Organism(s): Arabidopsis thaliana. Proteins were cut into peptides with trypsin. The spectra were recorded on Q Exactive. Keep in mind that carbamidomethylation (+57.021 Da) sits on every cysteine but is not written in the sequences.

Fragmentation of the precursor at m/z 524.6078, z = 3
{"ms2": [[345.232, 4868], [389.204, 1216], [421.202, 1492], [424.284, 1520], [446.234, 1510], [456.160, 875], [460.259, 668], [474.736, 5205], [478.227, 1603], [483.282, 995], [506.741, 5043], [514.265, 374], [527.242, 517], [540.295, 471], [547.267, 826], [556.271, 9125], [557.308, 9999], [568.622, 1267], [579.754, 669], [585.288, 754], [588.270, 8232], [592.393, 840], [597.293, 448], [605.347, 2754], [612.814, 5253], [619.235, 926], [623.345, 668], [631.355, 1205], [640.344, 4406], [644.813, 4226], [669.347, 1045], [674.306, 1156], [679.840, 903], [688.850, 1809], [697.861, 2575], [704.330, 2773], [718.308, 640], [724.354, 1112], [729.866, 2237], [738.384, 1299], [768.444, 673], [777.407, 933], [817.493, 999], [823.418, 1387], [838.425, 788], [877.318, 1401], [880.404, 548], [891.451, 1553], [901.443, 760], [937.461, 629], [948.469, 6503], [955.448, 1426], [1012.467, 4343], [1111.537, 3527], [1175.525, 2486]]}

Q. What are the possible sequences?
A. IGILYGGGHM[Oxidation]PDLGR (0.99)

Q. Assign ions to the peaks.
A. {"557.308": "y5", "556.271": "y11-64^2", "588.270": "y11^2", "948.469": "y10-64", "612.814": "y12-64^2", "474.736": "y10-64^2", "506.741": "y10^2", "640.344": "y6-64", "1012.467": "y10", "644.813": "y12^2", "1111.537": "y11-64", "1175.525": "y11", "729.866": "y14^2", "478.227": "y9^2", "891.451": "y9-64", "421.202": "y7^2", "955.448": "y9", "389.204": "y7-64^2", "777.407": "y7-64", "579.754": "y11-17^2", "460.259": "y4"}

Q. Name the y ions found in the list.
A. y4, y5, y7, y9, y10, y11, y12 and y14.

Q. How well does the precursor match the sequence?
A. Calc. m/z 524.6048, error +5.7 ppm.

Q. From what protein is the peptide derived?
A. Aspartate aminotransferase (AT9943_LOCUS19581, A0A7G2FAU0), residues 352 to 366 (not unique: other genes encoding it, 2).